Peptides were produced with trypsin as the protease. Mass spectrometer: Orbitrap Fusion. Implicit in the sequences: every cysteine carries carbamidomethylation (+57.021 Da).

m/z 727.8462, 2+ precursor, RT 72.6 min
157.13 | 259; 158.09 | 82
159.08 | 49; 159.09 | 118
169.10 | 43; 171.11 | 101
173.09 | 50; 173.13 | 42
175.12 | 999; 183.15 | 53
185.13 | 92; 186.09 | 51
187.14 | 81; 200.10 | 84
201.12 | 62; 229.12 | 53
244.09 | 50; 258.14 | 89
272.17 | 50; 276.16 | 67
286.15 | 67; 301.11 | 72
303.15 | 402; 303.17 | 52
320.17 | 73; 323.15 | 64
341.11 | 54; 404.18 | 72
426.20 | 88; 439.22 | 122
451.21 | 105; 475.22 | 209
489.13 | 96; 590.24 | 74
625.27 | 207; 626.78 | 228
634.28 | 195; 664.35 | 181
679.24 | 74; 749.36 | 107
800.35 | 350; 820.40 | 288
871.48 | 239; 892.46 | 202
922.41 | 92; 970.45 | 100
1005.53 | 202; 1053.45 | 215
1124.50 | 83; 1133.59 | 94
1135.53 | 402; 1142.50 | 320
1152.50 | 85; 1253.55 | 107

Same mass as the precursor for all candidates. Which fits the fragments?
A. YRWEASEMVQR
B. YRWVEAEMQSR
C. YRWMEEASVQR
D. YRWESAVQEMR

A, that is, YRWEASEMVQR. How many b and y ions does each candidate match? 10 for A, 4 for B, 7 for C and 5 for D.

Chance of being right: 99%
Ions assigned: y1-NH3 = 158.09; internal-AS = 159.08; W immonium = 159.09; y1 = 175.12; y2-NH3 = 286.15; b2-NH3 = 303.15; y2 = 303.17; b2 = 320.17; y8++ = 475.22; y6 = 749.36; y7 = 820.40; b7 = 922.41; b8 = 1053.45; y9 = 1135.53; b9 = 1152.50
Apparently also in the isolation window: LAQGDGITEMYEK (2+), giving b2 = 185.13; y2 = 276.16; y3 = 439.22; y6 = 800.35; y8 = 970.45; y10 = 1142.50